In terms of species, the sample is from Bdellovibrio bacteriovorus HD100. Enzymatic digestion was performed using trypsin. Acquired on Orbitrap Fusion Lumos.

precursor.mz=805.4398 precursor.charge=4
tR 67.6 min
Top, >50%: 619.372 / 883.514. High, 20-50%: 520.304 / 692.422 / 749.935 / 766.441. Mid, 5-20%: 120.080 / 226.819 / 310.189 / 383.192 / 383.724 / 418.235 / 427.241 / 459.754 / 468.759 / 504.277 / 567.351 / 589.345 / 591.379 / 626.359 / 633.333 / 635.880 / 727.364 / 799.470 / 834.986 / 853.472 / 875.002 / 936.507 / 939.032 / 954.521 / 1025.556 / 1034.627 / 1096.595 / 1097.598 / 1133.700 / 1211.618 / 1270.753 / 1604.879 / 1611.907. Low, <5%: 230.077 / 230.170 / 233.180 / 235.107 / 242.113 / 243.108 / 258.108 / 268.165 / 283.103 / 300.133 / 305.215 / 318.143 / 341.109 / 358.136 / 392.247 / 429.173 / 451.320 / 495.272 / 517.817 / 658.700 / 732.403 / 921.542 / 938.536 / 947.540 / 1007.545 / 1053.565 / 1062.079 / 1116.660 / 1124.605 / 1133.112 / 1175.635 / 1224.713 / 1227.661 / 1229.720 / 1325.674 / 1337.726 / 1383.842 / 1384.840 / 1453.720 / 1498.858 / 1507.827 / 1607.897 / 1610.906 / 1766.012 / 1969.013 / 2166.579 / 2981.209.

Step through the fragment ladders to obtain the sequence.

The precursor ion at m/z 805.4398 carries charge 4+, so its neutral mass is 3217.730 Da.

The y series goes from the C-terminus, and its starting value is water plus a proton (19.018):
y1 451.320: +432.302 = K(+304.21)
y? 921.542: +470.222 = unidentified residues
y? 1034.627: +113.085 = L/I
y? 1133.700: +99.073 = V
y? 1270.753: +137.053 = H
y? 1383.842: +113.089 = L/I
y? 1498.858: +115.016 = D
y? 1766.012: +267.154 = unidentified residues
Delta (MH+ - last y): 1452.73 = unidentified residues

b-ion series, N-terminus onward, starting at 1.007 (a proton):
b1 392.247: +391.240 = S with the terminal +304.21
b2 520.304: +128.057 = Q
b3 619.372: +99.068 = V
b4 766.441: +147.069 = F
b5 853.472: +87.031 = S
b6 954.521: +101.049 = T
b7 1025.556: +71.035 = A
b8 1096.595: +71.039 = A
b9 1211.618: +115.023 = D
b10 1325.674: +114.056 = N
b11 1453.720: +128.046 = Q

Reading, N- to C-terminus: (+304.21)-SQVFSTAADNQ{267.154}DLHVL{470.222}K(+304.21) (unresolved stretches are given as masses). Leu and Ile weigh the same, so both are written L.

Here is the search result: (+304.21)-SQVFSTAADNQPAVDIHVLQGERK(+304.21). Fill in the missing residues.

- PAV: calculated 267.158, observed 267.154
- QGER: calculated 470.224, observed 470.222
Total: 3217.734 Da calculated, 3217.730 Da from the precursor.

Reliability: 0.99
Annotation: 120.080 = Imm-F, 230.077 = internal DN, 235.107 = internal FS, 243.108 = internal NQ, 258.108 = internal AAD, 268.165 = internal PAV, 305.215 = tag ion, 358.136 = internal DNQ, 383.192 = internal PAVD, 392.247 = b1, 429.173 = internal ADNQ, 451.320 = y1, 517.817 = y6 2+, 520.304 = b2, 567.351 = y7 2+, 589.345 = y13 3+, 591.379 = a3, 619.372 = b3, 633.333 = internal PAVDIH, 635.880 = y8 2+, 692.422 = y9 2+, 749.935 = y10 2+, 766.441 = b4, 799.470 = y11 2+, 834.986 = y12 2+, 853.472 = b5, 875.002 = y13-NH3 2+, 883.514 = y13 2+, 921.542 = y5, 936.507 = b6-H2O, 938.536 = y14-H2O 2+, 939.032 = y14-NH3 2+, 947.540 = y14 2+, 954.521 = b6, 1007.545 = b7-H2O, 1025.556 = b7, 1034.627 = y6, 1053.565 = y16-NH3 2+, 1062.079 = y16 2+, 1096.595 = b8, 1097.598 = y17 2+, 1116.660 = y7-NH3, 1124.605 = y18-NH3 2+, 1133.112 = y18 2+, 1133.700 = y7, 1211.618 = b9, 1270.753 = y8, 1325.674 = b10, 1383.842 = y9, 1384.840 = y9 isotope, 1453.720 = b11, 1498.858 = y10, 1766.012 = y13